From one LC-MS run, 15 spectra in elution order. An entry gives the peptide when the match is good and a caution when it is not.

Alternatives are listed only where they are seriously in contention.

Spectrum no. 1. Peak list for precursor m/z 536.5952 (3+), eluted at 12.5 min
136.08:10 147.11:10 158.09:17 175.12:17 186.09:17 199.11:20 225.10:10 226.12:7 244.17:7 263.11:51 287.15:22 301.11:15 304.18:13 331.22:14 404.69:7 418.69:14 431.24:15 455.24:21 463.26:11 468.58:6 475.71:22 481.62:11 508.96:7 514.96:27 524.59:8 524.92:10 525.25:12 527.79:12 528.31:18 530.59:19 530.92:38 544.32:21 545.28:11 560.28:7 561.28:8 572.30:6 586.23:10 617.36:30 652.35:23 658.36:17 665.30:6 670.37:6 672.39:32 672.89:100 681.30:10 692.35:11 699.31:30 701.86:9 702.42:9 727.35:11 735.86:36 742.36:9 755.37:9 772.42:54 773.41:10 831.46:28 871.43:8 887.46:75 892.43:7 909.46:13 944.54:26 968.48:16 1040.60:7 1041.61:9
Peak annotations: 175.12 y1 +R | 431.24 y3 +QQ | 545.28 y4 +N | 658.36 y5 +L | 909.46 y7 +HN | 455.24 y7++ | 692.35 y11++ | 735.86 y12++ +S | 225.10 b2 +HS | 586.23 b5 +TEM | 699.31 b6 +L | 418.69 b7++ +H | 475.71 b8++ +N | 158.09 y1-NH3 | 755.37 y6-NH3 | 892.43 y7-NH3 | 727.35 y12-NH3++ | 681.30 b6-H2O | 530.59 p-H2O+++ | 530.92 p-NH3+++
Proposed peptide: HSTEMLHNLNQQR
Probability: 99%
Could also be: none found
Formula: C65H106N24O22S | Mass error: +0.2 ppm | Cleavages seen: 9 of 12 | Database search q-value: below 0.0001 | Order not shown by the fragments: T3-M5

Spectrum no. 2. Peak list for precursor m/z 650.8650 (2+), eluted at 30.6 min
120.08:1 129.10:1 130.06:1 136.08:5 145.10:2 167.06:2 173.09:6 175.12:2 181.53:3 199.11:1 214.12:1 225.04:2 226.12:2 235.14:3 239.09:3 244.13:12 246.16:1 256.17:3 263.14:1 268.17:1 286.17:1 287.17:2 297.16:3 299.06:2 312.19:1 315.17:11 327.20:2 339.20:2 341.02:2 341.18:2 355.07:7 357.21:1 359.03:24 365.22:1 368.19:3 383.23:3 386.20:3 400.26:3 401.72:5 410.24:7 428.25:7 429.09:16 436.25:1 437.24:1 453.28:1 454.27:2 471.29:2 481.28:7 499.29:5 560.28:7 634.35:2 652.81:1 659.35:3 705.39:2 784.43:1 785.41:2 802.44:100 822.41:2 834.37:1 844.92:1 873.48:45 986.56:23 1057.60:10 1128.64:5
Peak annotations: 175.12 y1 +R | 246.16 y2 +A | 634.35 y6 | 705.39 y7 +A | 802.44 y8 +P | 401.72 y8++ | 873.48 y9 +A | 437.24 y9++ | 986.56 y10 +L | 1057.60 y11 +A | 1128.64 y12 +A | 173.09 b2 +TA | 244.13 b3 +A | 315.17 b4 +A | 428.25 b5 +L | 499.29 b6 +A | 784.43 y8-H2O | 785.41 y8-NH3 | 226.12 b3-H2O | 297.16 b4-H2O | 410.24 b5-H2O | 481.28 b6-H2O | 145.10 a2 | 287.17 a4 | 400.26 a5 | 471.29 a6 | 214.12 internal AAA | 256.17 internal AAL | 327.20 internal AAAL
Proposed peptide: TAAALAPASLTSAR
Probability: 99%
Could also be: none found
Formula: C55H97N17O19 | Mass error: +0.6 ppm | Cleavages seen: 9 of 13 | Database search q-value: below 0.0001 | Order not shown by the fragments: T1-A2, S9-S12

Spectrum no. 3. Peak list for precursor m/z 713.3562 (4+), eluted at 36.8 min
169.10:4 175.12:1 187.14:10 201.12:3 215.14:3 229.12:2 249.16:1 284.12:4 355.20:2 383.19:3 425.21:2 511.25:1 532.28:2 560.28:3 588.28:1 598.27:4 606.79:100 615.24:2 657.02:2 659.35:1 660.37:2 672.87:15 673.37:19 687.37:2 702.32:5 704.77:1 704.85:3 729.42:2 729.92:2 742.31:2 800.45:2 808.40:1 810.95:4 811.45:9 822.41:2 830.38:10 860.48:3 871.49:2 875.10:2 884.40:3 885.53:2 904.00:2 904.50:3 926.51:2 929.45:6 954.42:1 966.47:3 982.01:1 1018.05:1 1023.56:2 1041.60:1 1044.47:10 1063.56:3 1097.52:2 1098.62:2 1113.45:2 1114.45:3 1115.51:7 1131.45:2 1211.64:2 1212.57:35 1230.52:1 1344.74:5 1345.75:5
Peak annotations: 926.51 y8 | 1063.56 y9 +H | 532.28 y9++ | 355.20 y9+++ | 1344.74 y12 +PAL | 672.87 y12++ | 729.42 y13++ +I | 810.95 y14++ +Y | 860.48 y15++ +V | 904.00 y16++ +S | 229.12 b2 +VE | 884.40 b8 | 1131.45 b10 +C[Carbamidomethyl]S | 1230.52 b11 +V | 1113.45 b10-H2O | 201.12 a2 | 673.37 y12++ 13C | 729.92 y13++ 13C | 904.50 y16++ 13C | 1114.45 b10-H2O 13C | 1345.75 y12 13C
Proposed peptide: VETVHC[Carbamidomethyl]SAC[Carbamidomethyl]SVYIPALHSSVQQHLK
Probability: 90%
Could also be: none found
Formula: C123H196N36O38S2 | Mass error: +0.1 ppm | Cleavages seen: 9 of 24 | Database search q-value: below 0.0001 | Order not shown by the fragments: V1-E2, T3-A8, P14-L16, S18-K25
Probable co-eluting peptide: TLPADVQNYYSR, 2+, precursor 713.85. Ions: 175.12 y1 | 215.14 b2 | 425.21 y3 | 588.28 y4 | 702.32 y5 | 830.38 y6 | 929.45 y7 | 1044.47 y8 | 1115.51 y9 | 1212.57 y10

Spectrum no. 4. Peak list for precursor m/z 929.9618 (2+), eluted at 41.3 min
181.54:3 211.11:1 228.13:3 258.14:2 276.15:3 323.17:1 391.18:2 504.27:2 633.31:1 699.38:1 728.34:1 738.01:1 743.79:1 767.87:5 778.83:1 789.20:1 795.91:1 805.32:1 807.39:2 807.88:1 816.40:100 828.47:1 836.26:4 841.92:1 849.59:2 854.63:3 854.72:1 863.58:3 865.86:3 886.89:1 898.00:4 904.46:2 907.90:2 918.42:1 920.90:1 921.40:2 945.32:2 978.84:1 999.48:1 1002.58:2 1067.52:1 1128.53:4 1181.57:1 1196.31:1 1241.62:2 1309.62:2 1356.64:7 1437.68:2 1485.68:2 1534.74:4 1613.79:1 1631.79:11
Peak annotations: 276.15 y2 +EK | 391.18 y3 +D | 504.27 y4 +L | 633.31 y5 +E | 904.46 y8 +SLA | 1067.52 y9 +Y | 1181.57 y10 +N | 1309.62 y11 +Q | 1437.68 y12 +Q | 1534.74 y13 +P | 767.87 y13++ | 1631.79 y14 +P | 816.40 y14++ | 228.13 b2 +VQ | 258.14 y2-H2O | 1613.79 y14-H2O | 807.39 y14-H2O++ | 807.88 y14-NH3++ | 211.11 b2-NH3 | 323.17 internal QPP | 728.34 internal PPQQNY
Proposed peptide: VQPPQQNYSLAELDEK
Probability: 99%
Could also be: none found
Formula: C81H127N21O29 | Mass error: -1.0 ppm | Cleavages seen: 11 of 15 | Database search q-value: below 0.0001 | Order not shown by the fragments: V1-Q2, S9-A11, E15-K16

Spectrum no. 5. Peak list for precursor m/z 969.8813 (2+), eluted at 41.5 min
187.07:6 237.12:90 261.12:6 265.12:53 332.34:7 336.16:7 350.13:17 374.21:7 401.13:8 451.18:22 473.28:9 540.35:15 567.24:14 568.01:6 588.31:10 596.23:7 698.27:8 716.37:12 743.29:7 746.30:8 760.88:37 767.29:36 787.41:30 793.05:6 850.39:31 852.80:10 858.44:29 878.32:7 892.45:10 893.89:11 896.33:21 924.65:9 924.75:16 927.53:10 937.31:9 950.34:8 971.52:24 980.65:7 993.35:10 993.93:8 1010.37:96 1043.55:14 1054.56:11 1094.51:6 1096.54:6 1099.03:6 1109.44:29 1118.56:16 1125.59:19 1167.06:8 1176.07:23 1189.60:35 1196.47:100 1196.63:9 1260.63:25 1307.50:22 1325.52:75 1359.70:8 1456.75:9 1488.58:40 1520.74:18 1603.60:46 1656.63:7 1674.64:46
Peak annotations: 596.23 y5 | 743.29 y6 +F | 1010.37 b9 | 1196.47 b10 +W | 1325.52 b11-H2O
Proposed peptide: ESPLM[Oxidation]SM[Oxidation]DSWFSC[Carbamidomethyl]DSK
Probability: 60%
Could also be: something else, probability 40%

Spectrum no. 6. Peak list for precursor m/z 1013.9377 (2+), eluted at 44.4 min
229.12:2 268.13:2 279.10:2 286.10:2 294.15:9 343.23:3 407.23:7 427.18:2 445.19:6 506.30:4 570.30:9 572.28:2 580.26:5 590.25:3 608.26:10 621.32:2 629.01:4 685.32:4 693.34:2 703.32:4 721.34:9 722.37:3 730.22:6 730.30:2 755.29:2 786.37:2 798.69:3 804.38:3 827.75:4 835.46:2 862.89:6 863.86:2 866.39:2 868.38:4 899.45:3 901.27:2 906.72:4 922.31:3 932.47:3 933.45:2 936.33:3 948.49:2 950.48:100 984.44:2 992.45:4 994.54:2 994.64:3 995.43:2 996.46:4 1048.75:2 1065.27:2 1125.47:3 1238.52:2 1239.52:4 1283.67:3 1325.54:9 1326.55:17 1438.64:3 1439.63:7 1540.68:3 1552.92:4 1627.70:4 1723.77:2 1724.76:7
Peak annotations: 572.28 y4 | 703.32 y5 +M | 866.39 y6 +Y | 995.43 y7 +E | 1238.52 y9 +NE | 1325.54 y10 +S | 1438.64 y11 +L | 1723.77 y14 +PST | 286.10 b3-H2O
Proposed peptide: SSEPSTLSNEEYMYAYR
Probability: 90%
Could also be: none found
Formula: C87H127N21O33S | Mass error: -0.9 ppm | Cleavages seen: 8 of 16 | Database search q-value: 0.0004 | Order not shown by the fragments: S1-E3, P4-T6, N9-E10, Y14-R17

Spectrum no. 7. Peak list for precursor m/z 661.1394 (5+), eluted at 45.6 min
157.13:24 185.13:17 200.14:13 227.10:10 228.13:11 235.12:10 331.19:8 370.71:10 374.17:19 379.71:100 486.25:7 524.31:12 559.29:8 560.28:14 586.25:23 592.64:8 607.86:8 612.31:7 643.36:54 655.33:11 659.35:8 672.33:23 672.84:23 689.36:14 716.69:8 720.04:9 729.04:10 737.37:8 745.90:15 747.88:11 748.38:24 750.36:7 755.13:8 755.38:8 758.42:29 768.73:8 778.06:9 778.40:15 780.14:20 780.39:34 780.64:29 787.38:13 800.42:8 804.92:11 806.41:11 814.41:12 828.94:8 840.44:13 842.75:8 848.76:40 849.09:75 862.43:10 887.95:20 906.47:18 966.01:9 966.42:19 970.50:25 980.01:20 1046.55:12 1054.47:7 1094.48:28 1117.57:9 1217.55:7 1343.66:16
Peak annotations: 524.31 y4 | 331.19 y5++ +H | 758.42 y6 +P | 379.71 y6++ | 970.50 y8 +PD | 1117.57 y9 +F | 559.29 y9++ | 1343.66 y11 +PE | 672.33 y11++ | 185.13 b2 +AL | 1046.55 b10 | 689.36 b13++ +PPH | 745.90 b14++ +I | 906.47 b17++ +PSH | 980.01 b18++ +F | 729.04 b20+++ +PE | 778.06 b21+++ +F | 848.76 b23+++ +PD | 643.36 y5-H2O | 370.71 y6-H2O++ | 612.31 b12-NH3++ | 828.94 b16-H2O++ | 157.13 a2 | 227.10 internal PE | 235.12 internal PH | 374.17 internal FPE | 586.25 internal PEFPD | 672.84 y11++ 13C | 778.40 b21+++ 13C | 849.09 b23+++ 13C
Proposed peptide: ALTAGQNRPHPPHIPSHFPEFPDPHTYIK
Probability: 90%
Could also be: none found
Formula: C153H221N43O40 | Mass error: +0.8 ppm | Cleavages seen: 11 of 28 | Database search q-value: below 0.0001 | Order not shown by the fragments: A1-L2, T3-H10, P11-H13, P15-H17, P19-E20, P22-D23, T26-K29

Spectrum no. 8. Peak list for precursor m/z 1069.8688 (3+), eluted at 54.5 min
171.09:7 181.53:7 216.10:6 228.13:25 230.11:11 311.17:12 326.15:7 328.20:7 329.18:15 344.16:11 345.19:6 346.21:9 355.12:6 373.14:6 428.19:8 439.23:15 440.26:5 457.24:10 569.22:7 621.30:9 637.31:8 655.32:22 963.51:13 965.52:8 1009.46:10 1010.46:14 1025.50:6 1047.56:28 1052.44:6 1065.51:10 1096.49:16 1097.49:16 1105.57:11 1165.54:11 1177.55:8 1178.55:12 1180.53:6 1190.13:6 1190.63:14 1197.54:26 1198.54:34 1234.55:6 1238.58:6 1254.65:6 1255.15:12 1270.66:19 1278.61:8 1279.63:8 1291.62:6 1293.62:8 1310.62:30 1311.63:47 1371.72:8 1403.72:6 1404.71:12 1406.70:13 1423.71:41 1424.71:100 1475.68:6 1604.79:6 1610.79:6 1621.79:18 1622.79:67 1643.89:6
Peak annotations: 440.26 y4 | 965.52 y10 | 1270.66 y13 +PHA | 1371.72 y14 +T | 963.51 y20++ | 1047.56 y22++ +PA | 1190.13 y25++ +GLD | 1254.65 y26++ +E | 373.14 b3 +EEN | 355.12 b3-H2O | 569.22 b5-H2O | 216.10 internal GTG | 230.11 internal AGT | 311.17 internal PVN | 1190.63 y25++ 13C | 1255.15 y26++ 13C
Proposed peptide: EENVDIEGLDPAPSVSALTPHAGTGPVNPPAR
Probability: 90%
Could also be: none found
Formula: C138H219N39O49 | Mass error: +0.1 ppm | Cleavages seen: 9 of 31 | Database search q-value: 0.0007 | Order not shown by the fragments: E1-N3, V4-I6, G8-D10, P11-A12, P13-L18, P20-A22, G23-N28, P29-R32

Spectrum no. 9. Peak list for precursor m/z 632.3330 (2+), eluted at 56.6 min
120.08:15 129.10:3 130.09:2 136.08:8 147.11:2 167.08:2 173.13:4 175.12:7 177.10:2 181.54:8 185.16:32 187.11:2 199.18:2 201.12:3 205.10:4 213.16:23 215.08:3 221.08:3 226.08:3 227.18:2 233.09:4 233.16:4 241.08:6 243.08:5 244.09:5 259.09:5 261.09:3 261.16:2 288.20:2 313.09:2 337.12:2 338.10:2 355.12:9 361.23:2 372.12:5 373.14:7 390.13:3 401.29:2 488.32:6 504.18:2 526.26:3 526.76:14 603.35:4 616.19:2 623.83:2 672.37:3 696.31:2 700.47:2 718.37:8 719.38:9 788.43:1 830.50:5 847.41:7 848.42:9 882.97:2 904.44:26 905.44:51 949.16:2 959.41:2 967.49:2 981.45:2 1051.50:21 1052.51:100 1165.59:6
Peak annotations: 175.12 y1 +R | 288.20 y2 +L | 401.29 y3 +L | 488.32 y4 +S | 603.35 y5 +D | 718.37 y6 +D | 847.41 y7 +E | 904.44 y8 +G | 1051.50 y9 +F | 526.26 y9++ | 213.16 b2 +VL | 185.16 a2 | 120.08 immonium F
Proposed peptide: VLFGEDDSLLR
Probability: 99%
Could also be: none found
Formula: C56H90N14O19 | Mass error: +0.6 ppm | Cleavages seen: 9 of 10 | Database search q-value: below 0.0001 | Order not shown by the fragments: V1-L2

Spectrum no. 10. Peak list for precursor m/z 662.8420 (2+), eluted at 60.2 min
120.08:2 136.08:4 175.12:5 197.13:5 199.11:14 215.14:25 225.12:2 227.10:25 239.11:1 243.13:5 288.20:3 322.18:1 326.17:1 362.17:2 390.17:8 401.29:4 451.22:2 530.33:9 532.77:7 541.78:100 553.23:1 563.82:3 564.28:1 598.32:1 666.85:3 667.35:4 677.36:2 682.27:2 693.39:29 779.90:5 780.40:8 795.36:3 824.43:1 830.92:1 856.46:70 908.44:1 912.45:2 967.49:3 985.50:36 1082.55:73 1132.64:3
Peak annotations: 175.12 y1 +R | 288.20 y2 +I | 401.29 y3 +L | 530.33 y4 +E | 693.39 y5 +Y | 856.46 y6 +Y | 985.50 y7 +E | 1082.55 y8 +P | 541.78 y8++ | 598.32 y9++ +L | 243.13 b2 +EL | 795.36 b6 | 967.49 y7-H2O | 532.77 y8-H2O++ | 225.12 b2-H2O | 322.18 b3-H2O | 451.22 b4-H2O | 215.14 a2 | 199.11 internal PE-CO | 227.10 internal PE | 390.17 internal PEY | 553.23 internal PEYY | 682.27 internal PEYYE | 136.08 immonium Y
Proposed peptide: ELPEYYELIR
Probability: 99%
Could also be: none found
Formula: C62H93N13O19 | Mass error: -1.2 ppm | Cleavages seen: 9 of 9 | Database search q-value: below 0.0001 | Order not shown by the fragments: none

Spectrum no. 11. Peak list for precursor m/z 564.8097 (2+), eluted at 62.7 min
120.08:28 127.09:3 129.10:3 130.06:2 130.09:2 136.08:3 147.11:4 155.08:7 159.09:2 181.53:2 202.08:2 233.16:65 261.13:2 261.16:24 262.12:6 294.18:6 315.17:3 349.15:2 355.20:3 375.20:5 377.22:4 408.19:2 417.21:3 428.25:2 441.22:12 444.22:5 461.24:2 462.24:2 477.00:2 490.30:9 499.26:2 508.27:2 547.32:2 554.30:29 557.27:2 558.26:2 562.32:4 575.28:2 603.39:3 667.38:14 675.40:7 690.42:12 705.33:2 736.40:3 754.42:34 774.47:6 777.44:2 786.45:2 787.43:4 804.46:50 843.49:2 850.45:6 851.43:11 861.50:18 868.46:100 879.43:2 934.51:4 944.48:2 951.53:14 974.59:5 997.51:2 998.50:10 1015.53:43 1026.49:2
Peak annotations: 147.11 y1 +K | 294.18 y2 +F | 441.22 y3 +M[Oxidation] | 554.30 y4 +L | 667.38 y5 +I | 754.42 y6 +S | 868.46 y7 +N | 1015.53 y8 +F | 508.27 y8++ | 261.16 b2 +IF | 375.20 b3 +N | 462.24 b4 +S | 129.10 y1-H2O | 130.09 y1-NH3 | 377.22 y3-CH4SO | 490.30 y4-CH4SO | 603.39 y5-CH4SO | 690.42 y6-CH4SO | 736.40 y6-H2O | 804.46 y7-CH4SO | 850.45 y7-H2O | 851.43 y7-NH3 | 951.53 y8-CH4SO | 997.51 y8-H2O | 998.50 y8-NH3 | 499.26 y8-H2O++ | 444.22 b4-H2O | 233.16 a2 | 202.08 internal NS | 261.13 internal LM[Oxidation] | 262.12 internal FN | 315.17 internal NSI | 349.15 internal FNS | 408.19 internal LM[Oxidation]F | 428.25 internal NSIL | 461.24 internal SILM[Oxidation] | 120.08 immonium F
Proposed peptide: IFNSILM[Oxidation]FK
Probability: 99%
Could also be: none found
Formula: C54H85N11O13S | Mass error: -0.0 ppm | Cleavages seen: 8 of 8 | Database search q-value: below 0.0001 | Order not shown by the fragments: none

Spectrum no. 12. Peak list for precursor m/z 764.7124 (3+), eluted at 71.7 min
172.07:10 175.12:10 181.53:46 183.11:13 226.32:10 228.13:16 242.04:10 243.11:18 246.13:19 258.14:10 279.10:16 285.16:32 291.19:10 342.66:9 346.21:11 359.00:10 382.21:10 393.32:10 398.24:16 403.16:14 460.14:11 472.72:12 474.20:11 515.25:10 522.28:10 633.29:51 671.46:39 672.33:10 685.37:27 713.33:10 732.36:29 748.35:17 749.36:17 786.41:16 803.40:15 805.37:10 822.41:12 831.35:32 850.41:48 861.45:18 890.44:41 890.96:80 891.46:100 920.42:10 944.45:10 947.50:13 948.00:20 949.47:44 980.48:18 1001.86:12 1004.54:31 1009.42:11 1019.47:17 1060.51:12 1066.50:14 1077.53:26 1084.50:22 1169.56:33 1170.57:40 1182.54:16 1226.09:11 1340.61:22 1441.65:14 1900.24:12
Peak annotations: 346.21 y3 +AQK | 749.36 y6 +M[Oxidation]QQ | 850.41 y7 +T | 949.47 y8 +V | 1077.53 y9 +Q | 403.16 b3 +C[Carbamidomethyl]IE | 474.20 b4 +A | 831.35 b7 +LDE | 944.45 b8 +L | 258.14 y2-NH3 | 685.37 y6-CH4SO | 786.41 y7-CH4SO | 1060.51 y9-NH3 | 1084.50 b10-H2O | 246.13 a2
Proposed peptide: C[Carbamidomethyl]IEALDELASLQVTM[Oxidation]QQAQK
Probability: 90%
Could also be: none found
Formula: C95H162N26O35S2 | Mass error: +0.7 ppm | Cleavages seen: 9 of 19 | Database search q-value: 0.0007 | Order not shown by the fragments: C1-E3, L5-E7, A9-L11, M15-Q17, A18-K20

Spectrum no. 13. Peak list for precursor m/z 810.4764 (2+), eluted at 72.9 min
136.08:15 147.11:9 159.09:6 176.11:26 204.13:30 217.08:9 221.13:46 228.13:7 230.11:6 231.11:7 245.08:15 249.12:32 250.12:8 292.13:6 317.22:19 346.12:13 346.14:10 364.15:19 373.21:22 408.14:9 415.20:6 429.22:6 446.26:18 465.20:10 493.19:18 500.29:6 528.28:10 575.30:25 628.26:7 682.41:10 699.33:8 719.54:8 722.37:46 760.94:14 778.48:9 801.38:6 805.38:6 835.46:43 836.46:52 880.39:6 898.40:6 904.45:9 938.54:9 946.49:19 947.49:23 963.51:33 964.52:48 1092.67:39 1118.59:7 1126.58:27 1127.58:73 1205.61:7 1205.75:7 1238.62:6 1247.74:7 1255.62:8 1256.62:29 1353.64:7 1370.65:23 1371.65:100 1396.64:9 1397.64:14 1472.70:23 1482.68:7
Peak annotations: 147.11 y1 +K | 373.21 y3 +PE | 682.41 y6 +PVL | 1092.67 y10 | 1205.75 y11 +L | 760.94 y14++ +PAM[Oxidation] | 415.20 b4 | 528.28 b5 +L | 938.54 b9 | 1247.74 b12 +PVL | 778.48 y7-NH3 | 500.29 a5
Proposed peptide: VPAM[Oxidation]LPSLLPVLPEK
Probability: 90%
Could also be: none found
Formula: C76H130N16O20S | Mass error: +0.9 ppm | Cleavages seen: 6 of 14 | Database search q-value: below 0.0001 | Order not shown by the fragments: P2-M4, P6-L9, P10-L12, P13-E14
Probable co-eluting peptide: FTDEYQLFEELGK, 2+, precursor 809.89. Ions: 204.13 y2 | 249.12 b2 | 317.22 y3 | 364.15 b3 | 446.26 y4 | 493.19 b4 | 575.30 y5 | 722.37 y6 | 835.46 y7 | 963.51 y8 | 1126.58 y9 | 1255.62 y10 | 1370.65 y11

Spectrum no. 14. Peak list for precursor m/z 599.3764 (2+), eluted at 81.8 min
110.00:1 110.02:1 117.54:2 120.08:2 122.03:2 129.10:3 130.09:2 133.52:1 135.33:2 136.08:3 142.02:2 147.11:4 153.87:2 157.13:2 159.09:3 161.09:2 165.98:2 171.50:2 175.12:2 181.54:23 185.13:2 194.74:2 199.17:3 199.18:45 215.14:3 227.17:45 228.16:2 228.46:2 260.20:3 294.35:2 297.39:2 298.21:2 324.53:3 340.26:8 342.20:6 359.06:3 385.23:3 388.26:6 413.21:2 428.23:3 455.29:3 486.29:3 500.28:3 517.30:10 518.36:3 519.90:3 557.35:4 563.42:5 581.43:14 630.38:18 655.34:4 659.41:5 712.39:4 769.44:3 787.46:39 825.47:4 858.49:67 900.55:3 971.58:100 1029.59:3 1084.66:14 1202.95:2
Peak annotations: 147.11 y1 +K | 858.49 y7 | 971.58 y8 +I | 486.29 y8++ | 1084.66 y9 +I | 227.17 b2 +II | 340.26 b3 +I | 129.10 y1-H2O | 130.09 y1-NH3 | 199.18 a2
Proposed peptide: IIIILENLEK
Probability: 90%
Could also be: none found
Formula: C56H100N12O16 | Mass error: +0.2 ppm | Cleavages seen: 4 of 9 | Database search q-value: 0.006 | Order not shown by the fragments: I4-E9
Probable co-eluting peptide: NVQALEIELQSQLALK, 3+, precursor 599.68. Ions: 260.20 y2 | 413.21 b4 | 655.34 b6 | 659.41 y6 | 900.55 y8 | 1029.59 y9

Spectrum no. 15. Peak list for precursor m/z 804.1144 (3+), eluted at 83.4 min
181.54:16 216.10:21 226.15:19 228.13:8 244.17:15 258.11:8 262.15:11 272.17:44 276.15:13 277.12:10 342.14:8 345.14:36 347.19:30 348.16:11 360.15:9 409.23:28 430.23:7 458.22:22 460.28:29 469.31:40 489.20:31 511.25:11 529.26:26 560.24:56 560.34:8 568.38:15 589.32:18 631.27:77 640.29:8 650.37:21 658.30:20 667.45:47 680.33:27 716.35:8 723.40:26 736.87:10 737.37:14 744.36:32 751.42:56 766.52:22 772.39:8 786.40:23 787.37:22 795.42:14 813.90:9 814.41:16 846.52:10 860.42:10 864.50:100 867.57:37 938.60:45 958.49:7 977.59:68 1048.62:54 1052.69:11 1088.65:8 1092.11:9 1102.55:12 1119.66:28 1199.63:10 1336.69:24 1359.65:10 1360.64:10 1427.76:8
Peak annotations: 244.17 y2 +PK | 469.31 y4 +PK | 568.38 y5 +V | 667.45 y6 +V | 766.52 y7 +V | 867.57 y8 +T | 938.60 y9 +A | 1102.55 b10 | 1359.65 b12 +QE | 680.33 b12++ | 736.87 b13++ +I | 772.39 b14++ +A | 226.15 y2-H2O | 813.90 b15-H2O++ | 737.37 b13++ 13C | 814.41 b15-H2O++ 13C | 1360.64 b12 13C
Proposed peptide: LDGDVLM[Oxidation]KDVQEIATVVVPKPK
Probability: 90%
Could also be: none found
Formula: C107H184N26O34S | Mass error: +1.0 ppm | Cleavages seen: 9 of 21 | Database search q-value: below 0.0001 | Order not shown by the fragments: L1-V10, Q11-E12, P19-K20, P21-K22

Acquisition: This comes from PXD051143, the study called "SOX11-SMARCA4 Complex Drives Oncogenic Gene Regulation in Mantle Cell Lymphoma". Sample: Homo sapiens. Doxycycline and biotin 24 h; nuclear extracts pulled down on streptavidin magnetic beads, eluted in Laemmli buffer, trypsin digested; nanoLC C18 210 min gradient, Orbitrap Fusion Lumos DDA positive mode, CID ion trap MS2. Conditions of this sample: strain: JVM2; material: nuclear protein extract; genotype: BioID2 only (control); treatment: doxycycline 0.1 ug/mL and biotin 50 uM; time: 24 h; extract: streptavidin pull-down of biotinylated proteins. The peptides result from digestion with trypsin. Spectra were acquired by HCD fragmentation; the instrument was Orbitrap Fusion Lumos.